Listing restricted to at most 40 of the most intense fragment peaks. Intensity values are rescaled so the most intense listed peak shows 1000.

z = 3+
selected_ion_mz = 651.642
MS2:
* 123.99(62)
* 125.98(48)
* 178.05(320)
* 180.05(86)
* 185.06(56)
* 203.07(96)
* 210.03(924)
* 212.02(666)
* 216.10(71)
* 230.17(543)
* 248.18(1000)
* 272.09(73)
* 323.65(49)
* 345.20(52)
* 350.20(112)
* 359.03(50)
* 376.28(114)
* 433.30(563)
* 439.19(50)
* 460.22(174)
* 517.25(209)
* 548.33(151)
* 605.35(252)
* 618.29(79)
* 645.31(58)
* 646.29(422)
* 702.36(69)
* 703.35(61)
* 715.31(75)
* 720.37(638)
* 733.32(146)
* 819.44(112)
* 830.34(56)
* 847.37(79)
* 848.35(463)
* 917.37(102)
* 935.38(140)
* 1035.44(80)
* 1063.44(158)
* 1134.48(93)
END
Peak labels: 376.28 y1; 433.30 y2; 548.33 y3; 605.35 y4; 720.37 y5; 819.44 y6; 345.20 b1; 460.22 b2; 517.25 b3; 646.29 b4; 733.32 b5; 848.35 b6; 935.38 b7; 1063.44 b8; 1134.48 b9; 702.36 y5-H2O; 703.35 y5-NH3; 645.31 y11-H2O++; 715.31 b5-H2O; 830.34 b6-H2O; 917.37 b7-H2O; 618.29 a4; 1035.44 a8; 185.06 int. SD-H2O; 203.07 int. SD; 216.10 int. SQ; 230.17 whole tag
Peptide: (tmt)-DDGQ(deam)SDSQAVDGDGK(tmt)
Estimated probability: 0.99
Mods: a TMT 6/10/11-plex tag on the N-terminus, deamidation on Q4 and a TMT 6/10/11-plex tag on K15
Monoisotopic mass: 1951.9013 Da
Bond coverage: 14 of 14
Protein: Chromogranin-A (Chga, P26339)
Taxon: Mus musculus
Residues the ladder does not order: none

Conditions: Source species: Mus musculus. The sample: strain: C57BL/6J; material: pancreatic islets.